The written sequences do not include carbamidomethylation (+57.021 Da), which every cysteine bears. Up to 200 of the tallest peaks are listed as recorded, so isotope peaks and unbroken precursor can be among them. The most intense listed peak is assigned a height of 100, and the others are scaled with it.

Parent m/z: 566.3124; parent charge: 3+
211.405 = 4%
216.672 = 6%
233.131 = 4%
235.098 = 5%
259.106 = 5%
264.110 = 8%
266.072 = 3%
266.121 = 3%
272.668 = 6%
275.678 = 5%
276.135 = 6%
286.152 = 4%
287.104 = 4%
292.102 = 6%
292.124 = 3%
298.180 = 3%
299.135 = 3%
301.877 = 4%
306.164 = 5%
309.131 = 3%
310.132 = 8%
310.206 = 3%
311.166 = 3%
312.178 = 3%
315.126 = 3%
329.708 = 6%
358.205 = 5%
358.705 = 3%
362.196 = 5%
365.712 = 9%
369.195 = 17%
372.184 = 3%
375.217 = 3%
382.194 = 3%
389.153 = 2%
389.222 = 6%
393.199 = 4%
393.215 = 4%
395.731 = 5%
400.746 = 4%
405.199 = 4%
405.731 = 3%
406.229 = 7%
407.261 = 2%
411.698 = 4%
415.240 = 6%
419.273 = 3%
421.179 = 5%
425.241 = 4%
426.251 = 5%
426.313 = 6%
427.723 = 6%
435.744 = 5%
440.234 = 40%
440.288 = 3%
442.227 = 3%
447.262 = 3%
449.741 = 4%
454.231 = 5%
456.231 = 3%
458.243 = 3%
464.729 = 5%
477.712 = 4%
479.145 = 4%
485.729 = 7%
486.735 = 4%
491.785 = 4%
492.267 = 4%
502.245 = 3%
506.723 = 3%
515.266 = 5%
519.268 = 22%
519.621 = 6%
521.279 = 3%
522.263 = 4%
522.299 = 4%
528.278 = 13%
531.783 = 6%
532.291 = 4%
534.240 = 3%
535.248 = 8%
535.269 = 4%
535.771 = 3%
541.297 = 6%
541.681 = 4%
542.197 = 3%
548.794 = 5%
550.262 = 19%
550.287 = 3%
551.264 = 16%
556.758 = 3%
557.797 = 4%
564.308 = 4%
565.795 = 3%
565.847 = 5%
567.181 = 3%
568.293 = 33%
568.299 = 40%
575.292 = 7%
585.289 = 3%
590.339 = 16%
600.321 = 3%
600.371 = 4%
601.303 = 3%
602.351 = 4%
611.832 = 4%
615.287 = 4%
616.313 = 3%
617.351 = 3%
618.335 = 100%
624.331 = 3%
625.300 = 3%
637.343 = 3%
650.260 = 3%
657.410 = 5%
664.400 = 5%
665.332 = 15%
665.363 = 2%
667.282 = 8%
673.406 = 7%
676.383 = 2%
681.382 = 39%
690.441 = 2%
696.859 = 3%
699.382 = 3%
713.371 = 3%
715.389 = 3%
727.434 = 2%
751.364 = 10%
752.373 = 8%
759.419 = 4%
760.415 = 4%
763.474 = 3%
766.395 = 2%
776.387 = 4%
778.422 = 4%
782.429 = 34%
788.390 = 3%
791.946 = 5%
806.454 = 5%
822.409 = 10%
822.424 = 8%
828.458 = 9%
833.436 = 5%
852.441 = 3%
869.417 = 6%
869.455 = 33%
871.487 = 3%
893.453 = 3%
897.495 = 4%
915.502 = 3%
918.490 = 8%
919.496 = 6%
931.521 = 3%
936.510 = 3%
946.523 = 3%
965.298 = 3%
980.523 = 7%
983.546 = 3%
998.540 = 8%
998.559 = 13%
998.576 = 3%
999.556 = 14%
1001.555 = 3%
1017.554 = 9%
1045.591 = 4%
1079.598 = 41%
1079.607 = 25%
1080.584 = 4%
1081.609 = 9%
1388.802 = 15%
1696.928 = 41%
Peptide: NGHPLVPLSTLQAGHR
Confidence in the match: 99%
Runners-up: -
Monoisotopic mass: 1695.9169 Da
Precursor mass error: -0.9 ppm
Matched intensity: 42%
Bond coverage: 12 of 15
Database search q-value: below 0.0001
Protein: Uncharacterized protein (CCNA_00906, A0A0H3C6S5)
Protein positions: 251-266
Organism: Caulobacter vibrioides
Order taken from the database: G2-H3, P4-L5, H15-R16
Assignments: 618.34: b_6, 1696.93: precursor, 1079.60: y_10, 440.23: y_4, 681.38: y_6, 782.43: y_7, 568.29: y_5, 869.46: y_8, 519.27: b_5, 369.20: y_3, 590.34: a_6, 1388.80: y_13, 828.46: b_8, 998.54: b_10-H2O, 406.23: b_8-NH3 2+, 292.10: b_3-NH3, 531.78: y_10-NH3 2+, 276.14: y_5-NH3 2+, 791.95: y_15 2+, 358.21: b_7 2+, 449.74: b_9-NH3 2+, 897.50: b_9-H2O, 491.79: y_9 2+, 715.39: b_7, 405.73: b_8-H2O 2+, 309.13: b_3, 852.44: y_8-NH3, 600.32: b_6-H2O, 915.50: b_9, 312.18: y_2, 358.71: b_7 2+ isotope, 502.25: b_5-NH3, 601.30: b_6-NH3, 389.15: b_4-NH3

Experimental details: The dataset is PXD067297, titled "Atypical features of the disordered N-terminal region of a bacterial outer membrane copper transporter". Species sampled: Caulobacter vibrioides NA1000. Recorded for this sample: strain: NA1000; medium: PYE. Digest: trypsin. Mass spectrometer used: timsTOF Pro.